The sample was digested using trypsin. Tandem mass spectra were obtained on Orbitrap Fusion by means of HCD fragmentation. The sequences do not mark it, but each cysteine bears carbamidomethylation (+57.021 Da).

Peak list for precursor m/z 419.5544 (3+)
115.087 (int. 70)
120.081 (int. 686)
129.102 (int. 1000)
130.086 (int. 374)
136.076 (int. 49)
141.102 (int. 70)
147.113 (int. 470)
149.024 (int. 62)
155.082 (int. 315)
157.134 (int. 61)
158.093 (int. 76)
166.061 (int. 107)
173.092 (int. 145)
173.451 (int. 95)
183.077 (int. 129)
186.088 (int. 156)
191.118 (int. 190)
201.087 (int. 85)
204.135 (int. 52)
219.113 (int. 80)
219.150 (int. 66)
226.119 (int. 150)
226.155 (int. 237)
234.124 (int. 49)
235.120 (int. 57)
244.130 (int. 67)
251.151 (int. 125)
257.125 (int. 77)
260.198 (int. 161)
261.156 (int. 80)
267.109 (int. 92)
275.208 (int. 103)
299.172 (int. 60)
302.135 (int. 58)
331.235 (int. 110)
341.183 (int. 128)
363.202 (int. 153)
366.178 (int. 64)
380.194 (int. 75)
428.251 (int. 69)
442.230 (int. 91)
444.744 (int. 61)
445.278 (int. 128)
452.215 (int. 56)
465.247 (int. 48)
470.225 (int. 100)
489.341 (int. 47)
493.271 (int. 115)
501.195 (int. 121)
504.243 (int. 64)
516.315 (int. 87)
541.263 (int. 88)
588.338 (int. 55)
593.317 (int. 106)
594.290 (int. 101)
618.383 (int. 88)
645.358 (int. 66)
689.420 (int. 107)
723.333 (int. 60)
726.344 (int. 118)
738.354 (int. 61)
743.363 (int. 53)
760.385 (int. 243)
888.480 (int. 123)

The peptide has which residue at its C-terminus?
Lysine (K).

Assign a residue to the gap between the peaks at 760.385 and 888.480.
Observed difference: 128.095. Matching residue: lysine (K). Residue mass: 128.095.

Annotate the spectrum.
147.11 y1 +K
260.20 y2 +I
331.24 y3 +A
445.28 y4 +N
516.32 y5 +A
645.36 y6 +E
760.39 y7 +D
888.48 y8 +K
444.74 y8(2+)
493.27 y9(2+) +P
201.09 b2 +EA
129.10 y1-H2O
130.09 y1-NH3
428.25 y4-NH3
743.36 y7-NH3
183.08 b2-H2O
594.29 b6-H2O
723.33 b7-H2O
173.09 a2
244.13 a3
257.13 ANA internal
299.17 NAI internal
341.18 PKD internal
470.23 PKDE internal
541.26 PKDEA internal

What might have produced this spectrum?
* EAAPKDEANAIK 0.99

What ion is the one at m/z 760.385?
m/z 760.385 = y7; the last 7 residues (DEANAIK), charge 1+.